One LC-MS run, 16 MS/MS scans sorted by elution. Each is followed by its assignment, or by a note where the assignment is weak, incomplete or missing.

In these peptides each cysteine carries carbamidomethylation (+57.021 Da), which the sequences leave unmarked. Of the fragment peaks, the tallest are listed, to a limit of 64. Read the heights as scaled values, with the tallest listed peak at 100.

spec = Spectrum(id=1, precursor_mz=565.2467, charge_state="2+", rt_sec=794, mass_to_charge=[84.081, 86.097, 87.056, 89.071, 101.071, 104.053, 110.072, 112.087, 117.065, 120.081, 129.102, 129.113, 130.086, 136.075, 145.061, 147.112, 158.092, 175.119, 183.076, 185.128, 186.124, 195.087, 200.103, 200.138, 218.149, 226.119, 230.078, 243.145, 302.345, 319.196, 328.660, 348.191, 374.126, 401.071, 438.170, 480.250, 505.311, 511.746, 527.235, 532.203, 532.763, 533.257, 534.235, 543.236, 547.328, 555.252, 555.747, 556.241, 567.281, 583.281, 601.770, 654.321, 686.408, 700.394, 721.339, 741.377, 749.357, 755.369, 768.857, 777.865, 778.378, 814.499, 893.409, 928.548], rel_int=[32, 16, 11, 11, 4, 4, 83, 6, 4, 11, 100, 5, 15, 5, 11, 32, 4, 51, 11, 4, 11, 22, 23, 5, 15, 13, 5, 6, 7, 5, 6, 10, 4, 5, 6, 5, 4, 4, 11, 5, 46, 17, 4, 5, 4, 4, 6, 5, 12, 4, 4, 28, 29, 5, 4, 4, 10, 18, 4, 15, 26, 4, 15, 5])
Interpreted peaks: 175.119 = y1 +R; 480.250 = y4 +AAY; 567.281 = y5 +S; 654.321 = y6 +S; 755.369 = y7 +T; 145.061 = b2 +GS; 374.126 = b4 +ND; 158.092 = y1-NH3; 527.235 = y10-H2O++; 117.065 = a2; 555.747 = prec-H2O++; 556.241 = prec-NH3++; 87.056 = imm(N); 112.087 = imm(R-NH3); 129.113 = imm(R); 136.075 = imm(Y)
Peptide candidates:
1) GSNDTSSAAYR as its M+1 isotope	70%
2) GSN[Deamidated]DTSSAAYR	20%

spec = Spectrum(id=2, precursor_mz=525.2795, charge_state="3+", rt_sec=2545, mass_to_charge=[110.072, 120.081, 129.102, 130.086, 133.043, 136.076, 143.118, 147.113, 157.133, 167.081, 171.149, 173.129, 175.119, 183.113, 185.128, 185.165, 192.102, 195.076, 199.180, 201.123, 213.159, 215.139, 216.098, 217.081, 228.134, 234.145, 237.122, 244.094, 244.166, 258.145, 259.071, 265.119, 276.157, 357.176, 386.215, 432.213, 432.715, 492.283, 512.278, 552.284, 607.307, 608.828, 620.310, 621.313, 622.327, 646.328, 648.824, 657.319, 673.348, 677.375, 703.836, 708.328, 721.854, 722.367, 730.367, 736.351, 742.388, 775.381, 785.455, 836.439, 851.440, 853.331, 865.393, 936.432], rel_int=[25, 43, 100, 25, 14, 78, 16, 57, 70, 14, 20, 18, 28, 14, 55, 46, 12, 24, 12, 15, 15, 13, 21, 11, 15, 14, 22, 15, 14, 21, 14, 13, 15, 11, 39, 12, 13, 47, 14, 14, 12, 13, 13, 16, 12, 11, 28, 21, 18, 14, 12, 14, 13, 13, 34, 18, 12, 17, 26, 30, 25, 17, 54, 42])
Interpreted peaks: 147.113 = y1 +K; 234.145 = y2 +S; 775.381 = y7; 552.284 = y10++ +AEK; 608.828 = y11++ +L; 673.348 = y12++ +E; 730.367 = y13++ +N; 228.134 = b2 +IN; 357.176 = b3 +E; 129.102 = y1-H2O; 130.086 = y1-NH3; 721.854 = y13-NH3++
Peptide candidates:
1) INELAEKEDSPLSK as its M+1 isotope	99%

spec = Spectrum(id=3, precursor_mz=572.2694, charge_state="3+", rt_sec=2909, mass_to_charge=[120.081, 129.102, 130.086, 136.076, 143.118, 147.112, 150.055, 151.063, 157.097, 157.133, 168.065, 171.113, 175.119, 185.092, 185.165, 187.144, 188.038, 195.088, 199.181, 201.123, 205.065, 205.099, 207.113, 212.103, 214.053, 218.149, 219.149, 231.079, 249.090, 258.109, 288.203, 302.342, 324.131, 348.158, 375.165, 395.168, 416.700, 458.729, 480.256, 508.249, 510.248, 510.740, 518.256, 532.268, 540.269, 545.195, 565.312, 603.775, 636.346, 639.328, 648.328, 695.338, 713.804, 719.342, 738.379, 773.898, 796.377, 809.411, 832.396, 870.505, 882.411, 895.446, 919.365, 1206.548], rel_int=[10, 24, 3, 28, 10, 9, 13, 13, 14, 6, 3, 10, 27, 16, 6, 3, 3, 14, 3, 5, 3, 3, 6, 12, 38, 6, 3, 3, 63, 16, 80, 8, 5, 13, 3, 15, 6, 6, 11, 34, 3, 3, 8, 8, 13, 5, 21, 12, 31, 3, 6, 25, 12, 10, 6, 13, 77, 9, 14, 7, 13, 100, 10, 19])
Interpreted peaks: 175.119 = y1 +R; 288.203 = y2 +L; 532.268 = y4 +ED; 695.338 = y5 +Y; 832.396 = y6 +H; 416.700 = y6++; 1206.548 = y9 +PNY; 603.775 = y9++; 195.088 = b2 +HG; 324.131 = b3 +E; 395.168 = b4 +A; 508.249 = b5 +I; 719.342 = b7 +PN; 882.411 = b8 +Y; 510.248 = b9++ +H; 713.804 = b12++ +YED; 480.256 = a5; 258.109 = internal GEA; 375.165 = internal PNY; 545.195 = internal HYED; 136.076 = imm(Y)
Peptide candidates:
1) HGEAIPNYHYEDLR as its M+1 isotope	99%

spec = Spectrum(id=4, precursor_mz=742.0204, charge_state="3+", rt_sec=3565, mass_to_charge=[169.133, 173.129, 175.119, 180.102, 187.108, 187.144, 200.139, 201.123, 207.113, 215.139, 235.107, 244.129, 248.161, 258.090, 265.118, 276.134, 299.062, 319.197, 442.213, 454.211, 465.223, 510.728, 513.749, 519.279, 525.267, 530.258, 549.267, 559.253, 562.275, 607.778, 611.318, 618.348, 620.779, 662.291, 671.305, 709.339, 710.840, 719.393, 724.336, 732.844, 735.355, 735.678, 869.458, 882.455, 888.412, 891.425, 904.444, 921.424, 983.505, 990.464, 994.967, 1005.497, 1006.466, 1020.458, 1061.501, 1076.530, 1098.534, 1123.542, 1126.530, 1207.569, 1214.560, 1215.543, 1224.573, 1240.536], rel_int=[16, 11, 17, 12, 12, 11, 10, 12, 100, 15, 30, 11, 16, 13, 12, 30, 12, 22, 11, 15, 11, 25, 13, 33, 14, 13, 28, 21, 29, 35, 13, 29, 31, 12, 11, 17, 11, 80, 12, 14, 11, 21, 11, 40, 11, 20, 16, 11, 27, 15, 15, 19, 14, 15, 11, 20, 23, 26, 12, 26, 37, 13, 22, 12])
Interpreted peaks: 248.161 = y2 +TK; 319.197 = y3 +A; 519.279 = y5 +AE; 618.348 = y6 +V; 719.393 = y7 +T; 882.455 = y8 +Y; 983.505 = y9 +T; 1098.534 = y10 +D; 709.339 = y13++ +DGF; 994.967 = y18++; 235.107 = b2 +SF; 549.267 = b5 +DKA; 921.424 = b8 +KED; 1240.536 = b11 +GFD; 620.779 = b11++; 671.305 = b12++ +T; 888.412 = b16++; 662.291 = b12-H2O++; 207.113 = a2; 735.678 = prec-H2O+++; 173.129 = internal TV-CO; 200.139 = internal KA; 201.123 = internal TV; 244.129 = internal DK; 265.118 = internal TY
Peptide candidates:
1) SFDKAKEDGFDTYTVAEATK as its M+1 isotope	99%

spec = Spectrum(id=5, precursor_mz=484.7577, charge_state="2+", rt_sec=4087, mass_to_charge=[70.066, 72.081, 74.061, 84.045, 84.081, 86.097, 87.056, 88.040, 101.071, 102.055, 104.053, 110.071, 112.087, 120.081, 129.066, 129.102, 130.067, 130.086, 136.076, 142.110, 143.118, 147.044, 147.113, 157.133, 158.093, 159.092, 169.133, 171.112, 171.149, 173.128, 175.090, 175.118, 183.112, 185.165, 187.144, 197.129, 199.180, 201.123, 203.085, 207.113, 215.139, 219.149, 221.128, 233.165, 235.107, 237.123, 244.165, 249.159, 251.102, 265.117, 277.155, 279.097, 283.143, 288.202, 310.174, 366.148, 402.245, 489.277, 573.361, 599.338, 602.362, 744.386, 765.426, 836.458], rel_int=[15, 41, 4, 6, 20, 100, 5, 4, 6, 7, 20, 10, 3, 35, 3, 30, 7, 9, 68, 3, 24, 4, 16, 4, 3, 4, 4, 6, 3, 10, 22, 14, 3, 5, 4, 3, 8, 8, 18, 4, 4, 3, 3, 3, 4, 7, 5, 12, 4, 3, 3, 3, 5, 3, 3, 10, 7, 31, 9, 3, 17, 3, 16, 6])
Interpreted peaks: 175.118 = y1 +R; 402.245 = y4 +GLG; 489.277 = y5 +S; 602.362 = y6 +L; 765.426 = y7 +Y; 836.458 = y8 +A; 203.085 = b2 +MA; 366.148 = b3 +Y; 158.093 = y1-NH3; 175.090 = a2; 143.118 = internal GL-CO; 171.112 = internal GL; 173.128 = internal LS-CO; 183.112 = internal LS-H2O; 201.123 = internal LS; 207.113 = internal AY-CO; 235.107 = internal AY; 249.159 = internal YL-CO; 277.155 = internal YL; 86.097 = imm(L/I); 104.053 = imm(M); 112.087 = imm(R-NH3); 136.076 = imm(Y)
Peptide candidates:
1) MAYLSGLGR as its M+1 isotope	99%

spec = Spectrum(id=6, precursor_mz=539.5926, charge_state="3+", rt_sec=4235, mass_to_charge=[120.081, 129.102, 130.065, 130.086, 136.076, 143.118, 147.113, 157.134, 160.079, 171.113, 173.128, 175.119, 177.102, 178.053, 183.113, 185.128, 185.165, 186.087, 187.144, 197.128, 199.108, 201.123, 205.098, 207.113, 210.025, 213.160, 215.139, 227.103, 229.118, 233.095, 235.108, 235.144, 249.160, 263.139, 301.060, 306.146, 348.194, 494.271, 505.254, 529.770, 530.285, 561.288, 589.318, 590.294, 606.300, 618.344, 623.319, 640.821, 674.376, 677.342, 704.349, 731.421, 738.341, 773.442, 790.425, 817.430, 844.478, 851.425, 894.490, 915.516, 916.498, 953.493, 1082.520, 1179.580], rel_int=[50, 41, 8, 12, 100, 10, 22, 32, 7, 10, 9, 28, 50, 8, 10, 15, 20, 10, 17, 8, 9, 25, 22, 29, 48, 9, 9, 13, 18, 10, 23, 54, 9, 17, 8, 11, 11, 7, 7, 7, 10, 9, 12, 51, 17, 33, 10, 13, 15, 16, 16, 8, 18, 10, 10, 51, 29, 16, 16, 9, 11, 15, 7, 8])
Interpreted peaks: 175.119 = y1 +R; 677.342 = y5; 790.425 = y6 +I; 953.493 = y7 +Y; 1082.520 = y8 +E; 1179.580 = y9 +P; 590.294 = y9++; 640.821 = y10++ +T; 205.098 = b2 +GF; 177.102 = a2; 120.081 = imm(F); 136.076 = imm(Y)
Peptide candidates:
1) GFMTPEYICKVDR as its M+1 isotope	99%

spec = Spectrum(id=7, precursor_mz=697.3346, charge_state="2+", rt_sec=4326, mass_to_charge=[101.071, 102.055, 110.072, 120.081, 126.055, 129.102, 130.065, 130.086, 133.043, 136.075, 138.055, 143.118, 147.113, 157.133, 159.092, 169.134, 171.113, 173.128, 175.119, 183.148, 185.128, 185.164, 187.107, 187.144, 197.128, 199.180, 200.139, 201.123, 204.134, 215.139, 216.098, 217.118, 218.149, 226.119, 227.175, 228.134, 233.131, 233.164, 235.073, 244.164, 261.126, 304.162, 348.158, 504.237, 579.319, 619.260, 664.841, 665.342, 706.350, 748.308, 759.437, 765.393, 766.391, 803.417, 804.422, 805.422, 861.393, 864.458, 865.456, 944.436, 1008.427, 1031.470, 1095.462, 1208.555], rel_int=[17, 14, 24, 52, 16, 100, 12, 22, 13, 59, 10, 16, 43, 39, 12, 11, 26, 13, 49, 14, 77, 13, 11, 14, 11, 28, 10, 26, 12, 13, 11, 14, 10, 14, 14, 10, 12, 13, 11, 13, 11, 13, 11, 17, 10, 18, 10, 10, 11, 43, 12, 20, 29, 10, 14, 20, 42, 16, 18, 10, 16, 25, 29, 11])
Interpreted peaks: 175.119 = y1 +R; 304.162 = y2 +E; 504.237 = y4 +AE; 619.260 = y5 +D; 748.308 = y6 +E; 861.393 = y7 +I; 1008.427 = y8 +M[Oxidation]; 1095.462 = y9 +S; 1208.555 = y10 +L; 185.128 = b2 +IA; 944.436 = y8-CH4SO; 157.133 = a2; 664.841 = prec-CH4SO++; 348.158 = internal LSM[Oxidation]; 102.055 = imm(E); 665.342 = prec-CH4SO++ M+1
Peptide candidates:
1) IALSM[Oxidation]IEDAEER as its M+1 isotope	99%

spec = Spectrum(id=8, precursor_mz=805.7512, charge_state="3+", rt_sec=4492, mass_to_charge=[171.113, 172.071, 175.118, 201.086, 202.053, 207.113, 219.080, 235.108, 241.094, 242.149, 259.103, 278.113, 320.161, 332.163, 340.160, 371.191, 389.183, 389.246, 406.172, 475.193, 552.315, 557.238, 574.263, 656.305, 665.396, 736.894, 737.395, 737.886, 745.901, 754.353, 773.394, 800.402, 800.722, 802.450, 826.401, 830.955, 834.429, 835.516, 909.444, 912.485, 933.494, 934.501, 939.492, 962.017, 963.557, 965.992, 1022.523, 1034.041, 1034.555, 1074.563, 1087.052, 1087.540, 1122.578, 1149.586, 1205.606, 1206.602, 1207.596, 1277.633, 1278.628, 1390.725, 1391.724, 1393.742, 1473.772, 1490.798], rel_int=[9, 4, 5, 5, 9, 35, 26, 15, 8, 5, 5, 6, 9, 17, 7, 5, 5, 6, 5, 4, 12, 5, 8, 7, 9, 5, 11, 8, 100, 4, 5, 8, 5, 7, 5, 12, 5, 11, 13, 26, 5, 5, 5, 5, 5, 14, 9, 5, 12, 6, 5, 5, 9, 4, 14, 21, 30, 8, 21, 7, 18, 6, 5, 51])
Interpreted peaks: 175.118 = y1 +R; 1074.563 = y9; 909.444 = y16++; 965.992 = y17++ +L; 1022.523 = y18++ +L; 1087.052 = y19++ +E; 1122.578 = y20++ +A; 171.113 = b2 +AV; 242.149 = b3 +A; 371.191 = b4 +E
Peptide candidates:
1) AVAELLNDADEAKVEEEKTAIR as its M+1 isotope	90%

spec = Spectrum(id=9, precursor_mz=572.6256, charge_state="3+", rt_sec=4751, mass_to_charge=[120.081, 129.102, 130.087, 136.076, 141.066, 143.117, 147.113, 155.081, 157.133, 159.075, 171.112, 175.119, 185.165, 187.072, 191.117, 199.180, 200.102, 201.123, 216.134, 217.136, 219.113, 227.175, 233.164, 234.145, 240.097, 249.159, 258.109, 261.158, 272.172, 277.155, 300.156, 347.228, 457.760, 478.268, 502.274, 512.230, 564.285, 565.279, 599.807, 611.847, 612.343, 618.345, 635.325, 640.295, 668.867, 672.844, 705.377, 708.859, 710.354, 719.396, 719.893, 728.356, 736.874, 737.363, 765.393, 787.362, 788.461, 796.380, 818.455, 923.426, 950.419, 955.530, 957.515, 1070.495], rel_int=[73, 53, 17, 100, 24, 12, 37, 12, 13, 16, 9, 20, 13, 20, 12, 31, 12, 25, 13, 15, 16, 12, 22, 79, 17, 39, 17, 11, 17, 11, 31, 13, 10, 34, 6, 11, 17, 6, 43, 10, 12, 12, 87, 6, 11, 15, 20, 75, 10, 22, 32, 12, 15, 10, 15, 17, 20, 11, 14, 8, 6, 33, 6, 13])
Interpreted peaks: no ion series assigned
Peptide candidates: unknown

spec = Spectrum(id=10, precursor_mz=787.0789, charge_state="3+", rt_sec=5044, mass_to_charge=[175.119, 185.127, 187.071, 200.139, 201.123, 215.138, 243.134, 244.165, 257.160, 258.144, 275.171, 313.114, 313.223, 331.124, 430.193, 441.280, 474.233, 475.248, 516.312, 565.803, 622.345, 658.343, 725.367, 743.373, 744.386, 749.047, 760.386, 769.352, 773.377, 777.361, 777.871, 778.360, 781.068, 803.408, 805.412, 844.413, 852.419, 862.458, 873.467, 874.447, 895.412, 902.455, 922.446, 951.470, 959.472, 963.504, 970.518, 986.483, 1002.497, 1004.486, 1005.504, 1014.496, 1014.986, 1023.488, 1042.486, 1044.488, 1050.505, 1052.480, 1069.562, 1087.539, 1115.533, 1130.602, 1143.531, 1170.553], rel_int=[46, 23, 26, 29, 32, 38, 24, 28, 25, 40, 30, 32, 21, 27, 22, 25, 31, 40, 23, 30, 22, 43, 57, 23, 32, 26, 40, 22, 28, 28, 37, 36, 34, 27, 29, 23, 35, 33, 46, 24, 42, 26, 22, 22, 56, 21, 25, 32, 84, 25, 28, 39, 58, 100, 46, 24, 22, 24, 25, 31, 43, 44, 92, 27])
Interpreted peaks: 275.171 = y2 +QK; 516.312 = y4 +QI; 760.386 = y6 +ED; 873.467 = y7 +L; 1002.497 = y8 +E; 1130.602 = y9 +K; 565.803 = y9++; 622.345 = y10++ +I; 744.386 = y12++ +DE; 852.419 = y14++ +SE; 959.472 = y16++ +DV; 1023.488 = y17++ +Q; 1087.539 = y18++ +K; 725.367 = y18+++; 749.047 = y19+++ +A; 185.127 = b2 +LA; 313.223 = b3 +K; 441.280 = b4 +Q; 986.483 = b9; 1115.533 = b10 +E; 743.373 = b13++ +IKE; 257.160 = y2-H2O; 258.144 = y2-NH3; 1014.496 = y17-H2O++; 1014.986 = y17-NH3++; 781.068 = prec-NH3+++; 200.139 = internal AK; 215.138 = internal EI-CO; 243.134 = internal EI; 430.193 = internal QDVS
Peptide candidates:
1) LAKQDVSEDEIKELEDQIQK as its M+1 isotope	99%

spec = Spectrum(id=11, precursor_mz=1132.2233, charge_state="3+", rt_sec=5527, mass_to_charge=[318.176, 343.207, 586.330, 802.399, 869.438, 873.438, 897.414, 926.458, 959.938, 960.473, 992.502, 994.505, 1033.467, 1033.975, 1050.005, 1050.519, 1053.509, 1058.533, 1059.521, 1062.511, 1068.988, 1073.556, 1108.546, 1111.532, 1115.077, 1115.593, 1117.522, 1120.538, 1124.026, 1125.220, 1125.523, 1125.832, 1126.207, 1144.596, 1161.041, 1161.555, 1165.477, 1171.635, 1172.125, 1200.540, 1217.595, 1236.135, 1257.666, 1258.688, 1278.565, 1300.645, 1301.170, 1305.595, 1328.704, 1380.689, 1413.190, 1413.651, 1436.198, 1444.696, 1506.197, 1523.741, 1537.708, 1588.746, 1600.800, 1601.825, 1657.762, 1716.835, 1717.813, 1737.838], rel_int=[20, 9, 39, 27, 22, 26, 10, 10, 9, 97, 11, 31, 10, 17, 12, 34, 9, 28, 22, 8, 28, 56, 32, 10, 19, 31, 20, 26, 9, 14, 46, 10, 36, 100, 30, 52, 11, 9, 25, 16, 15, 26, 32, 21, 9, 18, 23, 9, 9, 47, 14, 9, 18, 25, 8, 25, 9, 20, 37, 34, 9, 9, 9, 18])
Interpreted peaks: 343.207 = y3 +PAR; 586.330 = y6 +ATA; 802.399 = y8 +TD; 873.438 = y9 +A; 960.473 = y10 +S; 1073.556 = y11 +I; 1144.596 = y12 +A; 1257.666 = y13 +I; 1328.704 = y14 +A; 1600.800 = y17 +GTN; 869.438 = y18++ +H; 994.505 = y20++ +HL; 1058.533 = y21++ +Q; 1115.077 = y22++ +I; 1171.635 = y23++ +L; 1236.135 = y24++ +E; 1300.645 = y25++ +E; 1380.689 = y26++ +C; 1444.696 = y27++ +Q; 1523.741 = y29++ +GT; 1165.477 = b10; 1278.565 = b11 +I; 897.414 = b15++; 1033.467 = b18++ +GTN; 1068.988 = b19++ +A; 1125.523 = b20++ +I; 1161.041 = b21++ +A; 1217.595 = b22++ +I; 1436.198 = y27-NH3++; 1126.207 = prec-NH3+++; 1033.975 = b18++ M+1
Peptide candidates:
1) AFEGTQCEELIQHLHGTNAIAISATDATAPAR as its M+1 isotope	99%

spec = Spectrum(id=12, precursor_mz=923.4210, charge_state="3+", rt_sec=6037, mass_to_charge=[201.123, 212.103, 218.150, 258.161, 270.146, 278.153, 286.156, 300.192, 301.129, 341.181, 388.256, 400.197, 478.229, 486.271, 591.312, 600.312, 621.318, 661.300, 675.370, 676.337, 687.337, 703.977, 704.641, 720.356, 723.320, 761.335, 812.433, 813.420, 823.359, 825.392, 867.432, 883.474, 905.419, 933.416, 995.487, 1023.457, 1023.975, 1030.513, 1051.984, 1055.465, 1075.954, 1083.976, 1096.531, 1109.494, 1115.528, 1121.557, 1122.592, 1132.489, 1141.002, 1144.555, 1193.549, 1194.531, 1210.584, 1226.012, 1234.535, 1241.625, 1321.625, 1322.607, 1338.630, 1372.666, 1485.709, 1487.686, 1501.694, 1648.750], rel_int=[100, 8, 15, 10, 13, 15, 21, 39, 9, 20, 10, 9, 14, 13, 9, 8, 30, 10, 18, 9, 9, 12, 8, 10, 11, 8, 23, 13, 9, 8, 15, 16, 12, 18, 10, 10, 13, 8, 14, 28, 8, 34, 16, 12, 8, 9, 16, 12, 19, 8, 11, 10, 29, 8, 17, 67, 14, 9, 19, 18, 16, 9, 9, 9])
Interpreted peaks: 218.150 = y2 +AK; 388.256 = y4 +AV; 675.370 = y7 +GTE; 812.433 = y8 +H; 883.474 = y9 +A; 1030.513 = y10 +F; 1144.555 = y11 +N; 1241.625 = y12 +P; 621.318 = y12++; 1372.666 = y13 +M; 1501.694 = y14 +E; 1648.750 = y15 +F; 933.416 = y17++ +GC; 1055.465 = y19++ +PM[Oxidation]; 1083.976 = y20++ +G; 1141.002 = y21++ +N; 201.123 = b2 +TV; 300.192 = b3 +V; 486.271 = b4 +W; 600.312 = b5 +N; 1023.457 = y19-CH4SO++; 1132.489 = y21-NH3++; 212.103 = internal PN; 258.161 = internal VW-CO; 286.156 = internal VW; 301.129 = internal WN; 400.197 = internal VWN
Peptide candidates:
1) TVVWNGPM[Oxidation]GCFEMPNFAHGTEAVAK as its M+2 isotope	85%
2) TVVWNGP[Oxidation]MGCFEMPNFAHGTEAVAK as its M+2 isotope	10%
3) TVVWN[Deamidated]GPM[Oxidation]GCFEMPNFAHGTEAVAK as its M+1 isotope	5%

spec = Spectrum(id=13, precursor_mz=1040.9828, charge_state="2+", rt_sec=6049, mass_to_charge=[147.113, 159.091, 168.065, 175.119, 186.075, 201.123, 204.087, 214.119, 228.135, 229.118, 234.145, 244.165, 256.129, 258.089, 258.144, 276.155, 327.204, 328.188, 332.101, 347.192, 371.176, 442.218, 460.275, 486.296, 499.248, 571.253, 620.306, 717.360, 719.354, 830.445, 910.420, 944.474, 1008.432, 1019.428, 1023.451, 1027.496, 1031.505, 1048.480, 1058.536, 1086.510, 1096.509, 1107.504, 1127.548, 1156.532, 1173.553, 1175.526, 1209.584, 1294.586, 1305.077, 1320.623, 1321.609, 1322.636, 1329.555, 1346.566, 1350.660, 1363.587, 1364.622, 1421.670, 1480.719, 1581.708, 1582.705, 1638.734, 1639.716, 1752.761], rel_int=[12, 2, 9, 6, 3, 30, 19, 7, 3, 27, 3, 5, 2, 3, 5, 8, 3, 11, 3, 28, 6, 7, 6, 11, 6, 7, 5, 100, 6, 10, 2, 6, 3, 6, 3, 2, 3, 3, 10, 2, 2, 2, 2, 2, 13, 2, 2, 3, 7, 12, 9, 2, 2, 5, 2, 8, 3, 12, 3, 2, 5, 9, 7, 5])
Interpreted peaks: 147.113 = y1 +K; 276.155 = y2 +E; 347.192 = y3 +A; 460.275 = y4 +I; 620.306 = y5 +C; 717.360 = y6 +P; 830.445 = y7 +L; 944.474 = y8 +N; 1058.536 = y9 +N; 1173.553 = y10 +D; 1320.623 = y11 +F; 1421.670 = y12 +T; 1581.708 = y13 +C; 1638.734 = y14 +G; 1752.761 = y15 +N; 229.118 = b2 +DI; 328.188 = b3 +V; 499.248 = b5 +NG; 1363.587 = b12; 258.144 = y2-H2O; 1156.532 = y10-NH3; 1346.566 = b12-NH3; 201.123 = a2; 214.119 = internal VN; 228.135 = internal NL; 258.089 = internal PC; 327.204 = internal IVN; 332.101 = internal NGC; 371.176 = internal LPC; 571.253 = internal PCIAE; 1582.705 = y13 M+1
Peptide candidates:
1) DIVNGCTFDNNLPCIAEK as its M+1 isotope	99%

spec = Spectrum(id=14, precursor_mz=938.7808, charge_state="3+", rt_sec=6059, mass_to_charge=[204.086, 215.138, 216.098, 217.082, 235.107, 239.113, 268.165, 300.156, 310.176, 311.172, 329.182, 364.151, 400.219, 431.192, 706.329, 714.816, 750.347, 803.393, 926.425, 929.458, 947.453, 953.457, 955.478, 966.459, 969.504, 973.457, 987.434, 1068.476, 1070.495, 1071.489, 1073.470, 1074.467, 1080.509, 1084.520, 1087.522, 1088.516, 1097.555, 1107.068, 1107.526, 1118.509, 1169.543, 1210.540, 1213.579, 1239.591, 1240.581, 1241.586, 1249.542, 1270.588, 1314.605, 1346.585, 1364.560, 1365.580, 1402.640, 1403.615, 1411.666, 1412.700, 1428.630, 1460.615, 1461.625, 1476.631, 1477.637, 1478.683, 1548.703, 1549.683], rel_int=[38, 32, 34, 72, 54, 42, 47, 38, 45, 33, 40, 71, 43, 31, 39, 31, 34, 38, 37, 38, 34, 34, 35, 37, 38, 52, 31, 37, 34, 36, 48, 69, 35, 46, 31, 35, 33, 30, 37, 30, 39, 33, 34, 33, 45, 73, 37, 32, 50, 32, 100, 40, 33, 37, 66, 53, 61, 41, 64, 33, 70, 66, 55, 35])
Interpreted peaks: 310.176 = y2 +YK; 955.478 = y7; 1084.520 = y8 +E; 1213.579 = y9 +E; 1314.605 = y10 +T; 1411.666 = y11 +P; 706.329 = y11++; 966.459 = y15++; 1087.522 = y17++ +LE; 217.082 = b2 +SE; 364.151 = b3 +F; 1239.591 = b10; 1402.640 = b11 +Y; 750.347 = b12++ +P; 1107.526 = b9-H2O
Peptide candidates:
1) SEFIYLEKDNYPTEEEQFQIYK as its M+1 isotope	99%

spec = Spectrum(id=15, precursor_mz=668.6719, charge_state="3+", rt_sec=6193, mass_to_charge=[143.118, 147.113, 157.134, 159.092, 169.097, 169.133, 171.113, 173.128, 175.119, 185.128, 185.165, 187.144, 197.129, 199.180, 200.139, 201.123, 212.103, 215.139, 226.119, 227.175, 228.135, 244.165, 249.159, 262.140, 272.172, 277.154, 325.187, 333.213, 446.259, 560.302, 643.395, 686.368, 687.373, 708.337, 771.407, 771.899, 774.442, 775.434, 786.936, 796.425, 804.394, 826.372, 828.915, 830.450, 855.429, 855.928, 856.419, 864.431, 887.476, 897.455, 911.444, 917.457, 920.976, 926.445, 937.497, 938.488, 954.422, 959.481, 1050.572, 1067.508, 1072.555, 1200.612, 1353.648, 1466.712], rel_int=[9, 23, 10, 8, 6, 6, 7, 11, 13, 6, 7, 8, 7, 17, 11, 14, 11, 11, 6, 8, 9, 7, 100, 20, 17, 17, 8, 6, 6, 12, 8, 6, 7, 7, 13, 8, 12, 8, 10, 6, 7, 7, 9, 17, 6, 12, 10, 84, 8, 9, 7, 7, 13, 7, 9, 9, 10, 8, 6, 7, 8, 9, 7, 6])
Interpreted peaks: no ion series assigned
Peptide candidates: unassigned

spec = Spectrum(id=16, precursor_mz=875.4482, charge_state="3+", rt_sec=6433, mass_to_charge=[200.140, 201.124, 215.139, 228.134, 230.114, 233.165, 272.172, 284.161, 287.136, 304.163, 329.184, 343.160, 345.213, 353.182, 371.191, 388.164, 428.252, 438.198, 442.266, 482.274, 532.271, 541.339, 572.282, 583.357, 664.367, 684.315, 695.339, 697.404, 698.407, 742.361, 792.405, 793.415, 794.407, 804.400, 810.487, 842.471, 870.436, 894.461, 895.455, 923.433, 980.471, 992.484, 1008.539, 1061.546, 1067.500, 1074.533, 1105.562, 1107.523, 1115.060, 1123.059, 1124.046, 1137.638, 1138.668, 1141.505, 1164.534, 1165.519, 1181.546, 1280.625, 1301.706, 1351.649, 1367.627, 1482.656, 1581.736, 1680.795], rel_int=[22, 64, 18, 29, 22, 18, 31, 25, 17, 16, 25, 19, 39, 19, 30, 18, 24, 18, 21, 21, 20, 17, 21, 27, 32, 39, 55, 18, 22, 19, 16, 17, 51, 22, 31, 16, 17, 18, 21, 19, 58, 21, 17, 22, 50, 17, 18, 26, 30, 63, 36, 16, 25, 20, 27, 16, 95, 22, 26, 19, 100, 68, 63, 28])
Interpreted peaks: 345.213 = y3 +PTK; 482.274 = y4 +H; 792.405 = y6 +FY; 992.484 = y8 +EA; 1107.523 = y9 +D; 1367.627 = y11 +PY; 684.315 = y11++; 1482.656 = y12 +D; 1581.736 = y13 +V; 1680.795 = y14 +V; 201.124 = b2 +TV; 371.191 = b4-H2O; 698.407 = b7-H2O; 329.184 = internal TQV; 428.252 = internal TQVV; 442.266 = internal LTQV; 793.415 = y6 M+1
Peptide candidates:
1) TVSTILTQVVVDPYDEAFYHPTK as its M+1 isotope	98%

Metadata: Protease: trypsin.